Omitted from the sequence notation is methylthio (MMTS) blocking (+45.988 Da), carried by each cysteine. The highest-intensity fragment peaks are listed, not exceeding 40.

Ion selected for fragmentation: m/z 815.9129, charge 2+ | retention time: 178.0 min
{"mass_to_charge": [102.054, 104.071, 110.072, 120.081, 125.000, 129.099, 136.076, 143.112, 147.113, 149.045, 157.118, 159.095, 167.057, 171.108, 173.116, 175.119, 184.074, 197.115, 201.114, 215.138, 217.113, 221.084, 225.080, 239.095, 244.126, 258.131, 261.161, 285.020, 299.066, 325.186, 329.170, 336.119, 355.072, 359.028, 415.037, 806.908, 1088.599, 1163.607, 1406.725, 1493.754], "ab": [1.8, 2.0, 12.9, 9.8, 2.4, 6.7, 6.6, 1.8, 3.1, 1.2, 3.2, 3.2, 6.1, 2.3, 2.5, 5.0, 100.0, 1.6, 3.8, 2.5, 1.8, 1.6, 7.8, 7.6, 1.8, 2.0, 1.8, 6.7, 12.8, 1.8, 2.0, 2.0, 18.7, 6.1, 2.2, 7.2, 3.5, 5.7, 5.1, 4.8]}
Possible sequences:
1. HSGSVSFDEIVNIAR: good
Elemental formula: C70H111N21O24 | Calculated mass: 1629.8111 Da | Intensity explained: 19% | Backbone bonds with an ion: 4 of 14 | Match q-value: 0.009 | Order not shown by the fragments: G3-V5, S6-A14
Peak assignments:
102.054  immonium E
110.072  immonium H
120.081  immonium F
175.119  y1
806.908  precursor-H2O^2+
1163.607  y10
1406.725  y13
1493.754  y14

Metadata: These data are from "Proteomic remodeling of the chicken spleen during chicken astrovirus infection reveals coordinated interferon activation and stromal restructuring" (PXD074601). Sample source (organism): Gallus gallus. Experimental condition: strain: specific-pathogen-free White Leghorn; material: spleen; time: 4 days post-infection. The peptides come from proteins digested with trypsin. Instrument = Q Exactive.